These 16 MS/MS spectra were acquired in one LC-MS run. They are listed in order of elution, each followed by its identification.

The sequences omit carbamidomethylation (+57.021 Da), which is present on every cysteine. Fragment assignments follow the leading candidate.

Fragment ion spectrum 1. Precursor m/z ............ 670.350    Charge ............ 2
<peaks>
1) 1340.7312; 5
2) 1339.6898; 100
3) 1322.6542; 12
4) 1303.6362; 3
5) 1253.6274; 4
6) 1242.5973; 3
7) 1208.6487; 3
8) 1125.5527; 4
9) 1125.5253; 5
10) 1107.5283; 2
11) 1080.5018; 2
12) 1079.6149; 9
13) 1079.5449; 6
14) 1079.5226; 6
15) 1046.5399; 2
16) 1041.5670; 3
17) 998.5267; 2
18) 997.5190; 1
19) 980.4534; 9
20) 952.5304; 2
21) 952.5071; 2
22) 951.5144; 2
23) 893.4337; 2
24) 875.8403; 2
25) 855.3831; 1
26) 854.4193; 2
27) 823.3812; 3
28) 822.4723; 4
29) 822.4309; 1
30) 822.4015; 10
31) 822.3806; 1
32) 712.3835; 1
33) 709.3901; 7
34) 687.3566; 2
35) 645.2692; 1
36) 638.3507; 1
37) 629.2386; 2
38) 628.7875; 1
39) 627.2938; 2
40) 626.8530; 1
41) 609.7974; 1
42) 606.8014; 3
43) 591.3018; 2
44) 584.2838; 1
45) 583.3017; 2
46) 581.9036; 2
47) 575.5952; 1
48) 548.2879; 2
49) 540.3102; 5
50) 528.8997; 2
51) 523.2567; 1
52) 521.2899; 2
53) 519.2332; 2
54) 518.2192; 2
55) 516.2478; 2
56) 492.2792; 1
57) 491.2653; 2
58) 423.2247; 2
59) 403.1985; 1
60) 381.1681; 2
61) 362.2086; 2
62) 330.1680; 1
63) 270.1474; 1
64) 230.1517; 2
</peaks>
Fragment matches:
423.22 → y3
540.31 → y9++
709.39 → y6
822.47 → y7
951.51 → y8
1079.61 → y9
1208.65 → y10
1339.69 → precursor
Sequence: MEKEISKAEFK
Reliability: probable
Calculated mass: 1338.6853 Da | Stretches of unproven order: S6-A8, E9-K11
Apparently also in the isolation window: VYVSAGSSTNQTK [z=2] - b3 362.21, y8 822.40, y9 893.43, y12 1242.60

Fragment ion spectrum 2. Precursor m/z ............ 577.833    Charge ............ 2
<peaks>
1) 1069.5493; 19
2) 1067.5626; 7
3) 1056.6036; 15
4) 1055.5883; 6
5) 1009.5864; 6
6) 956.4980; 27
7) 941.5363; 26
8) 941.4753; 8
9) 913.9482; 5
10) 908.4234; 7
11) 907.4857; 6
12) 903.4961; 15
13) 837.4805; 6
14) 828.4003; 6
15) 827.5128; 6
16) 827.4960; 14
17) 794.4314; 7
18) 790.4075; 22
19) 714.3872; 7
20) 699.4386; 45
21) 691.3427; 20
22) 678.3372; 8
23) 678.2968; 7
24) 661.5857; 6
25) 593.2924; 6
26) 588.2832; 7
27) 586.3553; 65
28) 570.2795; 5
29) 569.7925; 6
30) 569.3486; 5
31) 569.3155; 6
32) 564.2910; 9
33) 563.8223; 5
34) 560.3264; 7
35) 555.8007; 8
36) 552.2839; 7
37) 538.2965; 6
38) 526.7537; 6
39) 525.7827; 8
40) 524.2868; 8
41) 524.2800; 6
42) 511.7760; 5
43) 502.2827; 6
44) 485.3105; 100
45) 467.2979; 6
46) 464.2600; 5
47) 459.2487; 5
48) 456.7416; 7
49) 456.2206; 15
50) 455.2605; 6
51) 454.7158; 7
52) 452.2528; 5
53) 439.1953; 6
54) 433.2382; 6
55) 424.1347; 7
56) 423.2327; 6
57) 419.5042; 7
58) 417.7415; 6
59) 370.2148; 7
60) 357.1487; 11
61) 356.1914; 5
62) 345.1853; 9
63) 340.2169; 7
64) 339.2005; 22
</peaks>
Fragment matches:
339.20 → PGIA internal
356.19 → NQL internal
357.15 → NNQ internal
439.20 → b4-NH3
456.22 → b4
485.31 → y5
552.28 → b5-NH3
569.32 → b5
586.36 → y6
699.44 → y7
827.50 → y8
941.54 → y9
1055.59 → y10
Sequence: VNNQLTPGIAK
Reliability: secure
Calculated mass: 1153.6455 Da | Species: Chryseobacterium nematophagum | Stretches of unproven order: P7-K11

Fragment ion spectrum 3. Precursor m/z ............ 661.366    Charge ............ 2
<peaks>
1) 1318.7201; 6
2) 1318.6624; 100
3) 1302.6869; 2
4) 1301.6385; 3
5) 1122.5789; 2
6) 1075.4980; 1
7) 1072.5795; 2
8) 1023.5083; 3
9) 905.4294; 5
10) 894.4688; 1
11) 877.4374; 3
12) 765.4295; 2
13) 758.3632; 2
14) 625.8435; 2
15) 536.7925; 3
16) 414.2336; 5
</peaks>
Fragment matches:
625.84 → y10++
765.43 → y6
877.44 → y7-NH3
894.47 → y7
1023.51 → y8
1122.58 → y9
Sequence: AKVEELNSIYR
Reliability: probable
Calculated mass: 1320.7038 Da | Stretches of unproven order: L6-R11

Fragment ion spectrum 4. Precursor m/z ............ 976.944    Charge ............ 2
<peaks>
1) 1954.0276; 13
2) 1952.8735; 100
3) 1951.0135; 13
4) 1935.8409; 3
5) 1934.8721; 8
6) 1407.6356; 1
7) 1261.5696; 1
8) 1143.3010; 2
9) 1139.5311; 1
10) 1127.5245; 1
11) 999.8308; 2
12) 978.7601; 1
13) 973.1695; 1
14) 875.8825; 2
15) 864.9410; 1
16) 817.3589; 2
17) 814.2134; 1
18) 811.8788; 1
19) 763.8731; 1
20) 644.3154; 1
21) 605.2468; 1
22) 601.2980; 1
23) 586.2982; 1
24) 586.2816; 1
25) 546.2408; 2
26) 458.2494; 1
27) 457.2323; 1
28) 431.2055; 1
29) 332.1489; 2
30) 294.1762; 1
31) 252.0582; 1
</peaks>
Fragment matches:
294.18 → y2
332.15 → b3
431.21 → b4
457.23 → y3
546.24 → b5
586.28 → y4
875.88 → y14++
1407.64 → y11
Sequence: TTEVDMNNGYNKEYFK
Reliability: probable
Calculated mass: 1951.8622 Da | Stretches of unproven order: M6-K12, F15-K16

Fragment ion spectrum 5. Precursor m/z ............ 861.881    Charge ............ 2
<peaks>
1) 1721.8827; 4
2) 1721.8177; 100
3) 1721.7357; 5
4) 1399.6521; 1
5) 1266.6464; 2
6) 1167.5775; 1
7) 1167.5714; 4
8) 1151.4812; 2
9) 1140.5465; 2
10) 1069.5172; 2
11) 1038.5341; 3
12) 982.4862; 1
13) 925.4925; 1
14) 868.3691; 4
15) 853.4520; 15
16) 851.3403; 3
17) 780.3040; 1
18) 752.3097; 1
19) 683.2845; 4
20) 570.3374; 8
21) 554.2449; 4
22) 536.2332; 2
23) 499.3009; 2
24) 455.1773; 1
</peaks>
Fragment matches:
982.49 → y10
1069.52 → y11
1140.55 → y12
1399.65 → y14
Sequence: YCQMASGSSAGEFISK
Reliability: probable
Calculated mass: 1721.7389 Da | Stretches of unproven order: Y1-C2, Q3-M4, G7-K16

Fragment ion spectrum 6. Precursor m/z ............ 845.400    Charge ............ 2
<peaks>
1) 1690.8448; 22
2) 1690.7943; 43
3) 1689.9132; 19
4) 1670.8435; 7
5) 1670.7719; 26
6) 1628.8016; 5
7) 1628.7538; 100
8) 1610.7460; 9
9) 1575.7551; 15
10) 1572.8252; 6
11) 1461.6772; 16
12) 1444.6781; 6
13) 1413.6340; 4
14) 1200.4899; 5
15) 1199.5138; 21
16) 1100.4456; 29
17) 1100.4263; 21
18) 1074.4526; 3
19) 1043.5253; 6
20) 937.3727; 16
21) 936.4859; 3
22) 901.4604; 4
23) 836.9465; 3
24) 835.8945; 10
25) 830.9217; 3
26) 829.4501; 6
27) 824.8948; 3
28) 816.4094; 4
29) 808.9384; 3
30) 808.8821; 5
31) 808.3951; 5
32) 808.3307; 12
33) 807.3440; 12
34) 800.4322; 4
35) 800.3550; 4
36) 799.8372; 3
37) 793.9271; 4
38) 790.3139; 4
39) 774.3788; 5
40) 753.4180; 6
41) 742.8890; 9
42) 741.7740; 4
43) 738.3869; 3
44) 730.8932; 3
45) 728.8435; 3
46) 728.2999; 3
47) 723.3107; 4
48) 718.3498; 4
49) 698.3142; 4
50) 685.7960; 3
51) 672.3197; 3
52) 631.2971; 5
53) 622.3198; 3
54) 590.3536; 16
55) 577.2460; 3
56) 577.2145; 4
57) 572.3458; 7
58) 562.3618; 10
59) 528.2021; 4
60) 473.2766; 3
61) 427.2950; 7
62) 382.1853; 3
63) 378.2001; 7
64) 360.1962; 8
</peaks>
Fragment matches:
378.20 → b3
473.28 → b4-H2O
562.36 → a5
572.35 → b5-H2O
590.35 → b5
698.31 → y12-H2O++
753.42 → b6
790.31 → y7-H2O
808.33 → y7
937.37 → y8
1100.45 → y9
1199.51 → y10
1413.63 → y12
Sequence: LYTLVYESDENESK
Reliability: probable
Calculated mass: 1688.7781 Da | Stretches of unproven order: L1-Y2, S8-K14

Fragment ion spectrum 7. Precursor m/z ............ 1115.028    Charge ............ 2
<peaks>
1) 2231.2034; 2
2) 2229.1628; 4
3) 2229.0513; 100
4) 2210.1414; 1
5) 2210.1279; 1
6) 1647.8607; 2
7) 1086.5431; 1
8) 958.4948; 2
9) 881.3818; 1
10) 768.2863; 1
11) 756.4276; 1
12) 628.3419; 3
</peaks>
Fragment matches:
628.34 → y5
756.43 → y6
768.29 → b6
881.38 → b7
958.49 → y8
1086.54 → y9
1647.86 → y13
2229.05 → precursor
Sequence: DTYSDWLYVQSDKPVQER
Reliability: probable
Calculated mass: 2228.0386 Da | Stretches of unproven order: D1-D5, Y8-V9, S11-D12, P14-R18

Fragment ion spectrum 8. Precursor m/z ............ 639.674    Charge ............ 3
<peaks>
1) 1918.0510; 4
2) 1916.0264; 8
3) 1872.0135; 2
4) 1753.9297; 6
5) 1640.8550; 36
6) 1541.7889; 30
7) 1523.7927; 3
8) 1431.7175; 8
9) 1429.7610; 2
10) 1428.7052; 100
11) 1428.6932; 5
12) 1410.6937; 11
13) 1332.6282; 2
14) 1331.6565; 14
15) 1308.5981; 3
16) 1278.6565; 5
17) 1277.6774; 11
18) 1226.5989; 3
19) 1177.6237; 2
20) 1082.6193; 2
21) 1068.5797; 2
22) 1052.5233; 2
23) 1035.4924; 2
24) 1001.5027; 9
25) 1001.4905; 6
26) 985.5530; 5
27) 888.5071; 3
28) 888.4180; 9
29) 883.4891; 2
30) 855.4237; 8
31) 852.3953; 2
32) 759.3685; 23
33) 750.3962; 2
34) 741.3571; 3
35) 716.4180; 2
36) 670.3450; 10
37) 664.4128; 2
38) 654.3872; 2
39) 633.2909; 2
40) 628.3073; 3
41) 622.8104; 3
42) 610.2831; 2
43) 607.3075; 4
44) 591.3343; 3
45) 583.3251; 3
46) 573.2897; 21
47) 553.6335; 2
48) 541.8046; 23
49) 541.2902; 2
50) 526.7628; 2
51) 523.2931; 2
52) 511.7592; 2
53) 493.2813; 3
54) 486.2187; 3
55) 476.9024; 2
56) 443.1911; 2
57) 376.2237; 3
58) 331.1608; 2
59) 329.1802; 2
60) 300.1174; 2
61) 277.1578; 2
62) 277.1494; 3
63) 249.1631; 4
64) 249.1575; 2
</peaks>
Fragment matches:
249.16 → a2
277.16 → b2
300.12 → PSD internal
329.18 → y3-H2O
331.16 → SDK internal
376.22 → b3
573.29 → y5
622.81 → y10++
670.35 → PSDKLE internal
741.36 → y6-H2O
759.37 → y6
888.42 → y7
1001.49 → y8
1226.60 → y10-H2O
1331.66 → y11
1410.69 → y12-H2O
1428.71 → y12
1523.79 → y13-H2O
1541.79 → y13
1640.86 → y14
1753.93 → y15
Sequence: YIVLPSDKLEWPEEAK
Reliability: secure
Calculated mass: 1915.9931 Da | Species: Chryseobacterium nematophagum | Stretches of unproven order: D7-K8, P12-K16

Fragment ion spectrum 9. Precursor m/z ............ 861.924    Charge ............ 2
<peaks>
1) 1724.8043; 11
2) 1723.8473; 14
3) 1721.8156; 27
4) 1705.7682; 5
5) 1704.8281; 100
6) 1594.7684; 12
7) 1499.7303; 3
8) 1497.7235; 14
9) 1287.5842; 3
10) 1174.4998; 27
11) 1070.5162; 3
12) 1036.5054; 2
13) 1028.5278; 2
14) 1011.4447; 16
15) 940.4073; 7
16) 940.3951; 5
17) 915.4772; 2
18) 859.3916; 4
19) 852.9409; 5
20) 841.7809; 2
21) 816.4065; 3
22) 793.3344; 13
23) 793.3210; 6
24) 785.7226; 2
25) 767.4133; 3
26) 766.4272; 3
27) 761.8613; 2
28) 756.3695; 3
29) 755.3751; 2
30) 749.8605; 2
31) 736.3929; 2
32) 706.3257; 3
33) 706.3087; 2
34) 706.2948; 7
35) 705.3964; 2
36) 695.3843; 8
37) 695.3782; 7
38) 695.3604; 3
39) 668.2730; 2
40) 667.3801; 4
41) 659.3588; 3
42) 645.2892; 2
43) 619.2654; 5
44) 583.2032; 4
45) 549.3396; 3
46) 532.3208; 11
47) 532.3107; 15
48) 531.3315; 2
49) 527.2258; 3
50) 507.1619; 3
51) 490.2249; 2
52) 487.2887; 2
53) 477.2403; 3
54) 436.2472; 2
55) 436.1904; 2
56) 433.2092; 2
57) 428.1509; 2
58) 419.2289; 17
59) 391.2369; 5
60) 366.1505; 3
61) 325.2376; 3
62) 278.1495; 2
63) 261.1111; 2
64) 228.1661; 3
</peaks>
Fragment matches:
419.23 → b4-NH3
433.21 → y3
436.25 → b4
487.29 → PILY internal
490.22 → y4
531.33 → b5-H2O
532.31 → b5-NH3
549.34 → b5
619.27 → y5
695.38 → b6-NH3
705.40 → PILYAF internal
706.29 → y6
766.43 → b7-NH3
793.33 → y7
940.40 → y8
1011.44 → y9
1174.50 → y10
1287.58 → y11
1497.72 → y13
1594.77 → y14
Sequence: QPPILYAFSSEGEER
Reliability: secure
Calculated mass: 1721.8261 Da | Species: Chryseobacterium nematophagum | Stretches of unproven order: P3-I4, E13-R15

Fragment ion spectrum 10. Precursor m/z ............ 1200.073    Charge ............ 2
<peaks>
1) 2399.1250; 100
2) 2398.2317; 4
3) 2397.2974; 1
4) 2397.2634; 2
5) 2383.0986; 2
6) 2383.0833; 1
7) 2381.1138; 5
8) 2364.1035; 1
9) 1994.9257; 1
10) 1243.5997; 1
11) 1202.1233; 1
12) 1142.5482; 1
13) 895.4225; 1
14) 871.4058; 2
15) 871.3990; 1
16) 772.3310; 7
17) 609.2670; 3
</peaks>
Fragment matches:
609.27 → y6
772.33 → y7
871.40 → y8
895.42 → b9
1142.55 → y11
1243.60 → y12
1994.93 → y19
2399.13 → precursor
Sequence: IGSFTSSNTNFTSALVYSCGASK
Reliability: probable
Calculated mass: 2398.1111 Da | Species: Chryseobacterium nematophagum | Stretches of unproven order: I1-F4, T5-T9, N10-F11, S13-L15, S18-K23

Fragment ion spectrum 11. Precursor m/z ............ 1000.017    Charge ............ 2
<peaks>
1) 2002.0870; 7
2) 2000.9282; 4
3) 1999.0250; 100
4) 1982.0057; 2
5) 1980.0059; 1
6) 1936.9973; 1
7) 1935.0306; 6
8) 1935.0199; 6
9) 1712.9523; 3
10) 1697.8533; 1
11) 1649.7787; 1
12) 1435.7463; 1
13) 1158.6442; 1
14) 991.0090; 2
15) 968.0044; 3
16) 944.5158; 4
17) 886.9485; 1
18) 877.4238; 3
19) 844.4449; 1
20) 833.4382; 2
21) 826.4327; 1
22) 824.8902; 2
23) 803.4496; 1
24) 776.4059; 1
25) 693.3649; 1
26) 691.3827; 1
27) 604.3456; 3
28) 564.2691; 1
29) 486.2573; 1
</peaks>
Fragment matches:
564.27 → b5
604.35 → y5
691.38 → y6
877.42 → b16++
991.01 → precursor-H2O++
1435.75 → y13
1697.85 → y15
1999.03 → precursor
Sequence: TSIFDKDAGIM[+15.9949]LSPNFVK
Reliability: probable
Calculated mass: 1998.0132 Da | Species: Chryseobacterium nematophagum | Stretches of unproven order: T1-I3, F4-D5, K6-L12, P14-F16, V17-K18

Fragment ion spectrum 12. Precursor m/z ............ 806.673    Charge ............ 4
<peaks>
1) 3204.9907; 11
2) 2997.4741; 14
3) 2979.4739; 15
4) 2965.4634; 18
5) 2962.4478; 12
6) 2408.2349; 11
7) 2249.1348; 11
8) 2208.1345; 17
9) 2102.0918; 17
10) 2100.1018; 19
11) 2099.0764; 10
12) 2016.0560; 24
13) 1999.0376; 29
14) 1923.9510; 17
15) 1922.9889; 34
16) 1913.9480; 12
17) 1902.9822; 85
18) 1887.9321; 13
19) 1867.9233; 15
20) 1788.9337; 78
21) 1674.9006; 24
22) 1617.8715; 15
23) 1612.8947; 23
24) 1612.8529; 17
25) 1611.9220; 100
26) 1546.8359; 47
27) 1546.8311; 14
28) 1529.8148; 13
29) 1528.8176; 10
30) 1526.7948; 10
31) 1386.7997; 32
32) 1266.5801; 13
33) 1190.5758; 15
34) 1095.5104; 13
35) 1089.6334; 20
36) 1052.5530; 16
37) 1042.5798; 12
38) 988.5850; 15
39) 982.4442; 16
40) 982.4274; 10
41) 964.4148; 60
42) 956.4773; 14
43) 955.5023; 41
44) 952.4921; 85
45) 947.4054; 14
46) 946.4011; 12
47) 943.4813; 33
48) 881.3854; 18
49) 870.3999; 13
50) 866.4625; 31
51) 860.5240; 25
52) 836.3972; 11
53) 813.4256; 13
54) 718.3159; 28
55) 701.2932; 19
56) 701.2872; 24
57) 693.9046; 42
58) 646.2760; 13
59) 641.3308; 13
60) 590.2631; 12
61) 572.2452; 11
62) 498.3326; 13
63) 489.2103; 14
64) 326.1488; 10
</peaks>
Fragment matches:
326.15 → PNN internal
489.21 → PNNY internal
693.90 → y12++
860.52 → y7
866.46 → y16++
943.48 → y18-NH3++
988.59 → y8
1089.63 → y9
1190.58 → b11-H2O
1386.80 → y12
1528.82 → y13-H2O
1529.81 → y13-NH3
1546.83 → y13
1617.87 → y14
1674.90 → y15
1788.93 → y17
1902.98 → y18
1999.04 → y19-NH3
2016.06 → y19
2100.10 → y20-NH3
2408.23 → y23
2979.47 → y28-H2O
2997.47 → y28
Sequence: LIPNNYTGAYTLNGGGACPSLTQPIKFEVK
Reliability: probable
Calculated mass: 3222.6383 Da | Stretches of unproven order: P3-T7, G8-T11, P19-L21, P24-K30

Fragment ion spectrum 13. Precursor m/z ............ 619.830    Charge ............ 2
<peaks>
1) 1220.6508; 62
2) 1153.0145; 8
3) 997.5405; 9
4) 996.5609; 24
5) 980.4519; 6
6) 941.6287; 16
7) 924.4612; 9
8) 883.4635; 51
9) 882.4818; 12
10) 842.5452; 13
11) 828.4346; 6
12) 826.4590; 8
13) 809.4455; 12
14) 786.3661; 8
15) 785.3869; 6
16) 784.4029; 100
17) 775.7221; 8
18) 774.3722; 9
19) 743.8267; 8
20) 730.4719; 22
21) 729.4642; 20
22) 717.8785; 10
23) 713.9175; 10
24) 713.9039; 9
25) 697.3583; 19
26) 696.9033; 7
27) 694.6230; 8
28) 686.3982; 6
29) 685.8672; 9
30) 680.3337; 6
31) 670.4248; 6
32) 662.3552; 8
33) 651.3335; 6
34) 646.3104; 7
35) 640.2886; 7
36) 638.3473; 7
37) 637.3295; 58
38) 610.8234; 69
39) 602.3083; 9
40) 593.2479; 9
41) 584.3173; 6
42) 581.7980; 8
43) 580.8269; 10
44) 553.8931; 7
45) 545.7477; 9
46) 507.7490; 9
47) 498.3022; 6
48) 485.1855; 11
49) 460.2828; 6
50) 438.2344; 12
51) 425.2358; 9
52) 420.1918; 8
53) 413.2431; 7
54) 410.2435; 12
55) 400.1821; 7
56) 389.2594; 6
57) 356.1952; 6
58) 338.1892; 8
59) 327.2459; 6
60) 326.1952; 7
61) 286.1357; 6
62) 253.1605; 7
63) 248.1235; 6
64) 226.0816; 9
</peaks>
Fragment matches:
226.08 → b2-NH3
338.19 → b3-H2O
356.20 → b3
420.19 → y3-NH3
438.23 → b4-NH3
584.32 → b5-H2O
610.82 → precursor-H2O++
637.33 → y5
784.40 → y6
883.46 → y7
996.56 → y8
Sequence: QNLVFSIFDR
Reliability: probable
Calculated mass: 1237.6455 Da | Stretches of unproven order: Q1-N2, S6-R10

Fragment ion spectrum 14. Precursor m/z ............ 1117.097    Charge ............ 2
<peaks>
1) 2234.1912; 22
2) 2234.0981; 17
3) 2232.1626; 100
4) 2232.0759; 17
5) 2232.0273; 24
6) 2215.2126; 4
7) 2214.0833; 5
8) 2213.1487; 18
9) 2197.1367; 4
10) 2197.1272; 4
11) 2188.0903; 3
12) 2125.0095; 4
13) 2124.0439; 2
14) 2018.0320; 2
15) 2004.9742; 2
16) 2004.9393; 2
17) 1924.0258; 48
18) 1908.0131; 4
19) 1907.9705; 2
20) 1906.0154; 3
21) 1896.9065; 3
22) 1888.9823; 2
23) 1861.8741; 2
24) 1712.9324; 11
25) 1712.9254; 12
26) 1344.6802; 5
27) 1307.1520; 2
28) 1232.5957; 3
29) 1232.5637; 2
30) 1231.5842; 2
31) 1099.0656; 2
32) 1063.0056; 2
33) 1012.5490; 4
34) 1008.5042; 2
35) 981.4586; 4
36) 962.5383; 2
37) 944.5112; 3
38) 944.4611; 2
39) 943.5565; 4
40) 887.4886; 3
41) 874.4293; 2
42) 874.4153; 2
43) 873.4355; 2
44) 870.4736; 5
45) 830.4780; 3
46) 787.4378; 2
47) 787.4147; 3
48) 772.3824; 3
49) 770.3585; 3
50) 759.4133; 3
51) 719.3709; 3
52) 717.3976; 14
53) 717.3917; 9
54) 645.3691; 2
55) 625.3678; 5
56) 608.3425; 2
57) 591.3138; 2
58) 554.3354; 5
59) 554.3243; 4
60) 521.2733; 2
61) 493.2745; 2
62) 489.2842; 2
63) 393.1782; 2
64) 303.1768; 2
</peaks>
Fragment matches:
493.27 → a5
521.27 → b5
554.32 → y5
717.39 → y6
719.37 → b7
830.48 → y7
943.56 → y8
944.46 → b9-NH3
1712.93 → y15
1906.02 → y17-H2O
1924.03 → y17
Sequence: [-17.0265]-QVVPNPTNQTDILIYPNPVK
Reliability: probable
Calculated mass: 2232.1790 Da | Stretches of unproven order: Q1-V3, P4-N5, P6-T7, N8-I12, P16-K20
Apparently also in the isolation window: QLINGVYVIDIEDNGVSVQR [z=2] - y2 303.18, b6 625.37, y6 645.37, y7 759.41, y11 1231.58, y12 1344.68

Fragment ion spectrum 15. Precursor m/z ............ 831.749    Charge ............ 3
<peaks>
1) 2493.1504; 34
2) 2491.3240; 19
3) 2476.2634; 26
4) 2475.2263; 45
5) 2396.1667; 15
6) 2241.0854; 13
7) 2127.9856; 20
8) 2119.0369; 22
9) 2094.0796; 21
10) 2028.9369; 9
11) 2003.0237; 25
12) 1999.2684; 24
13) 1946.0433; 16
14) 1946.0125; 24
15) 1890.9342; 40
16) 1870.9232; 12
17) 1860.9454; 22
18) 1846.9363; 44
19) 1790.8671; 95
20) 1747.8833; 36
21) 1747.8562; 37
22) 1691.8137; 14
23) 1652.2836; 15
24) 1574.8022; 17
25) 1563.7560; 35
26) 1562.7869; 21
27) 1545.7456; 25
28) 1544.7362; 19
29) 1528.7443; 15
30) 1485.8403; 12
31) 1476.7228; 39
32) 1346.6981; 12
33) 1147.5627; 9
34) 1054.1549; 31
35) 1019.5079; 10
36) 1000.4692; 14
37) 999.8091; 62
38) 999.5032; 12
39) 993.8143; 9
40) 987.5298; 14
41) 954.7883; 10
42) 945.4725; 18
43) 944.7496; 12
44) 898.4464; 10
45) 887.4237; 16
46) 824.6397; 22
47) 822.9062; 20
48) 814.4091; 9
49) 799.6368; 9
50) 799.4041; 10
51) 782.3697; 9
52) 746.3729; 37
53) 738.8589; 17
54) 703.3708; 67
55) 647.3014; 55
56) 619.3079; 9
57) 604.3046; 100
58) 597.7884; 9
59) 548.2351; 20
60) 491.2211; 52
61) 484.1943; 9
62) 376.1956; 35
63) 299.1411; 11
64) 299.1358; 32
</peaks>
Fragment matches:
376.20 → y4
491.22 → y5
548.24 → b5
604.30 → y6
619.31 → a6
647.30 → b6
703.37 → y7
746.37 → b7
814.41 → y8-H2O
822.91 → b16-NH3++
887.42 → b17-NH3++
945.47 → b18++
1147.56 → y11
1346.70 → b13
1544.74 → b15-H2O
1545.75 → b15-NH3
1562.79 → b15
1747.88 → y17
1790.87 → b17
1846.94 → y18
1946.01 → y19
2003.02 → b19
Sequence: VGDEFVVSSAKNIESVEVIDGSGR
Reliability: probable
Calculated mass: 2492.2395 Da | Species: Chryseobacterium nematophagum | Stretches of unproven order: V1-F5, S8-I13, E14-S15, V16-E17, G21-R24

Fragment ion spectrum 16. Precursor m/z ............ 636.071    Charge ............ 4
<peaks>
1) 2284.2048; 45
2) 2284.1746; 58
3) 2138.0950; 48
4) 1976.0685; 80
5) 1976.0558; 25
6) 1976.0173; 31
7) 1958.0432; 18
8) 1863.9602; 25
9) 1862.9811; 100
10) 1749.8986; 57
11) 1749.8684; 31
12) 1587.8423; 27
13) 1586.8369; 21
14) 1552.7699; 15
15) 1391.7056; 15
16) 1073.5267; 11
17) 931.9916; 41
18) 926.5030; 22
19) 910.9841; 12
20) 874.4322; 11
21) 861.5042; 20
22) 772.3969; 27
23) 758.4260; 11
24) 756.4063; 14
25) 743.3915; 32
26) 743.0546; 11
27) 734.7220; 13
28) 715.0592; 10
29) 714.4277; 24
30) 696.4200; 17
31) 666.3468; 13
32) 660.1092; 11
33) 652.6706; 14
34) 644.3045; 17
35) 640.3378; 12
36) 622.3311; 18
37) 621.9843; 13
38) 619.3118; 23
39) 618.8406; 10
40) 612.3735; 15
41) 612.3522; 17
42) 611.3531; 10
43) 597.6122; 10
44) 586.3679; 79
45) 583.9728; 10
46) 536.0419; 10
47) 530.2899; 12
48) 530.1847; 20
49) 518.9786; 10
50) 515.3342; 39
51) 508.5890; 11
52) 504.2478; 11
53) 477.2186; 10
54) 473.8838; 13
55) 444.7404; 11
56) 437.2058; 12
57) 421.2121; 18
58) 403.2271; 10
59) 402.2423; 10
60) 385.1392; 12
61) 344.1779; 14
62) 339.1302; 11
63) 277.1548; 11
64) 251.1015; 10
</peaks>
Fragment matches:
385.14 → b4-H2O
402.24 → y3
421.21 → GSYL internal
515.33 → y4
583.97 → y14+++
586.37 → y5
666.35 → y11-NH3++
714.43 → y6
743.39 → y12++
861.50 → y7
931.99 → y15++
1586.84 → y13
1587.84 → y13 iso1
1749.90 → y14
1862.98 → y15
1958.04 → y16-H2O
1976.06 → y16
Sequence: EEGSYLLYTHEKTEFQALLNR
Reliability: secure
Calculated mass: 2540.2547 Da | Species: Chryseobacterium nematophagum | Stretches of unproven order: E1-Y5, H10-E14, L19-R21

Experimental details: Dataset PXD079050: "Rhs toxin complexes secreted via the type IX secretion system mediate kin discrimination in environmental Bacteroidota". The sample was taken from Chryseobacterium nematophagum. Sample details: material: culture supernatant (secreted proteins); genotype: wild type; time: overnight culture; extract: TCA precipitation. The protein sample was treated with trypsin for digestion. MS used: timsTOF HT.